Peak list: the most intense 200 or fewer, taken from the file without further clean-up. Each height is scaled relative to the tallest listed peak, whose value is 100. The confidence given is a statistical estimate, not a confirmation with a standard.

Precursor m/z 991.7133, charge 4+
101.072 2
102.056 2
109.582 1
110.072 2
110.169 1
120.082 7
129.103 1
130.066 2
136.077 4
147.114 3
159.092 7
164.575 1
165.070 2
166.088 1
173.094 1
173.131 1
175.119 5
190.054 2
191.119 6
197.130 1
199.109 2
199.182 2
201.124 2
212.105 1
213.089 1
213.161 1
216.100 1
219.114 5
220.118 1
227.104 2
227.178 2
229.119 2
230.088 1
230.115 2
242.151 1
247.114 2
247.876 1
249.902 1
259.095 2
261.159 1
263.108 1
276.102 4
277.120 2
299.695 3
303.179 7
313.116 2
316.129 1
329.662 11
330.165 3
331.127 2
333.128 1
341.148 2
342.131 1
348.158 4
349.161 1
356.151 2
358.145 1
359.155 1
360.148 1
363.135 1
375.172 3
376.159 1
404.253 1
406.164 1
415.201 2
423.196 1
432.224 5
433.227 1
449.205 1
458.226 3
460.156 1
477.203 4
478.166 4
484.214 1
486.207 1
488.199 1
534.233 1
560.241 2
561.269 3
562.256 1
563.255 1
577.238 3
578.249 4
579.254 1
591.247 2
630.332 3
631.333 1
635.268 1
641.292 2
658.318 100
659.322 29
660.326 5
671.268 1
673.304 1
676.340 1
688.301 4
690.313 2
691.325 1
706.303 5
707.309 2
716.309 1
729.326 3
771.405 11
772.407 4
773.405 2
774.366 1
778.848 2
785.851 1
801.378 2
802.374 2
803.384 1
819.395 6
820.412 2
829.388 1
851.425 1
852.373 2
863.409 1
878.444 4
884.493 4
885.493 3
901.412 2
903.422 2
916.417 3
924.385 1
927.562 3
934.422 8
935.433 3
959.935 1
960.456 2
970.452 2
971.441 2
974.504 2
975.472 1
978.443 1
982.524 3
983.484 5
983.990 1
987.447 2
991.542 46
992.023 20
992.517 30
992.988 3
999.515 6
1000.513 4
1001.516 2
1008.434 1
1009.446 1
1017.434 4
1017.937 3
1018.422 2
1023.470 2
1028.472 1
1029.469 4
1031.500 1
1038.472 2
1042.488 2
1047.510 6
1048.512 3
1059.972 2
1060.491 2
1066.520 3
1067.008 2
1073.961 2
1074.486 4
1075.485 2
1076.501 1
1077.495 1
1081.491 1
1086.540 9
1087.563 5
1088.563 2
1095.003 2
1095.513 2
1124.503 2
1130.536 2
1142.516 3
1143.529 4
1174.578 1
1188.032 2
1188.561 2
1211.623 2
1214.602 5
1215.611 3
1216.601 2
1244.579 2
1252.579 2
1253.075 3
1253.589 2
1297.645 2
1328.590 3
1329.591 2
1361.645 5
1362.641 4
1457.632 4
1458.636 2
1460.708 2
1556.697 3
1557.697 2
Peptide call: AFEETQIDIPGGGSHGGSTM(+15.99)SLWEVM(+15.99)QSDLIPEEQR [secure, 99%]
Monoisotopic mass: 3962.7939 Da
Share of listed intensity explained: 57%
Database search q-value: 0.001
Species: Homo sapiens
Precursor neutral mass: 3962.824 Da
Fragment ions:
101.072,immonium Q
102.056,immonium E
110.072,immonium H
120.082,immonium F
159.092,immonium W
173.131,int. SL-CO
175.119,y1
191.119,a2
199.109,int. PE-CO
199.182,int. LI-CO
201.124,int. SL
212.105,int. PGG
216.100,int. QS
219.114,b2
220.118,b2+i
227.104,int. PE
227.178,int. LI
229.119,int. ID
230.115,int. TQ
242.151,int. QI
247.114,int. VM(+15.99)
259.095,int. EE
276.102,int. M(+15.99)Q
277.120,int. FE
303.179,y2
313.116,int. QSD-H2O
316.129,int. WE
329.662,y5^2
330.165,y5^2+i
331.127,int. QSD
348.158,b3
349.161,b3+i
358.145,int. EVM(+15.99)-H2O
363.135,int. M(+15.99)QS
375.172,int. VM(+15.99)Q
376.159,int. EVM(+15.99)
406.164,int. FEE
415.201,y3-NH3
432.224,y3
433.227,y3+i
449.205,a4
458.226,int. TQID
477.203,b4
478.166,int. M(+15.99)QSD
488.199,int. EETQ
560.241,b5-H2O
561.269,y4
578.249,b5
579.254,b5+i
641.292,y5-NH3
658.318,y5
659.322,y5+i
660.326,y5+2i
688.301,b6-H2O
706.303,b6
707.309,b6+i
771.405,y6
772.407,y6+i
773.405,y6+2i
801.378,b7-H2O
802.374,b7-NH3
803.384,b7-NH3+i
819.395,b7
884.493,y7
885.493,y7+i
916.417,b8-H2O
934.422,b8
935.433,b8+i
987.447,prec-NH3^4
999.515,y8
1000.513,y8+i
1001.516,y8+2i
1029.469,b21-H2O^2
1038.472,b21^2
1047.510,b9
1048.512,b9+i
1086.540,y9
1095.003,b22^2
1095.513,b22^2+i
1188.032,b23^2
1214.602,y10
1215.611,y10+i
1252.579,b24^2
1253.075,b24^2+i
1297.645,y11-CH4SO
1361.645,y11
1362.641,y11+i
1460.708,y12

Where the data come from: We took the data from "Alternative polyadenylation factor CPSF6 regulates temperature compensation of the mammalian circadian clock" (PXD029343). The sample material stems from Homo sapiens. The sample: strain: U-2 OS; material: cells. Protease: trypsin. MS instrument: Q Exactive HF | fragmentation: HCD.